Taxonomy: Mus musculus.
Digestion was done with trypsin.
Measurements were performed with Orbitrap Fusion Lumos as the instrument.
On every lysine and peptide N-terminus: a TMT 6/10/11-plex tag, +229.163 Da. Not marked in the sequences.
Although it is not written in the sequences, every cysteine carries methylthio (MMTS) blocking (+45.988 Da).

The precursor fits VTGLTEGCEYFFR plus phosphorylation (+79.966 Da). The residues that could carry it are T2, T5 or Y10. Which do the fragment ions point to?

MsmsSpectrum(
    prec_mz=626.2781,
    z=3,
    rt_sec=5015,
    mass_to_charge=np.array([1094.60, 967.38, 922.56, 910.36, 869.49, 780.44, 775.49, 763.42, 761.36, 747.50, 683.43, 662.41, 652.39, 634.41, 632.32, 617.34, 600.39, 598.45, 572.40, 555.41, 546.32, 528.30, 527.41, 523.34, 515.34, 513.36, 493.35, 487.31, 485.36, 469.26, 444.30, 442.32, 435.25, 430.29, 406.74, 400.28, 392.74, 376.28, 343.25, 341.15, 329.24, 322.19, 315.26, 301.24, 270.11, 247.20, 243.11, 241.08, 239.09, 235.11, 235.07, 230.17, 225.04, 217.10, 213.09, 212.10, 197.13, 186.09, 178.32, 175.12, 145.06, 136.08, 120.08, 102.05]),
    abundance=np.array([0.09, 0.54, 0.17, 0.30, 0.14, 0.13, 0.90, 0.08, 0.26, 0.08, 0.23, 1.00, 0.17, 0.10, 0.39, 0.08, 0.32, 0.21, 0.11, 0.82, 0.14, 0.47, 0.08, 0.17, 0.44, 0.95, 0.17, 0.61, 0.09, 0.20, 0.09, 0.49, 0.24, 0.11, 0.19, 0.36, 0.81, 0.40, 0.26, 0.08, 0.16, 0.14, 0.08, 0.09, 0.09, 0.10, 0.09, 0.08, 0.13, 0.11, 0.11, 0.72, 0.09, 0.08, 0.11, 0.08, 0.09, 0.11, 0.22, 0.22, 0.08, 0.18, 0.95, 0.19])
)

Ion(s) b2 at 430.29, b3 at 487.31 and b4 at 600.39: match for T5, no match for T2. Agreement with y4 at 632.32, y6 at 910.36 and y7 at 967.38 is found for T5 but not for Y10. VTGLT(+79.97)EGCEYFFR, with T5 as the site.

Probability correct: 99%
Annotated peaks:
102.05 immonium E
120.08 immonium F
136.08 immonium Y
175.12 y1
230.17 tag ion
301.24 a1
322.19 y2
329.24 b1
430.29 b2
469.26 y3
487.31 b3
572.40 a4
600.39 b4
632.32 y4
683.43 b5-H3PO4
761.36 y5
869.49 b7-H3PO4
910.36 y6
967.38 y7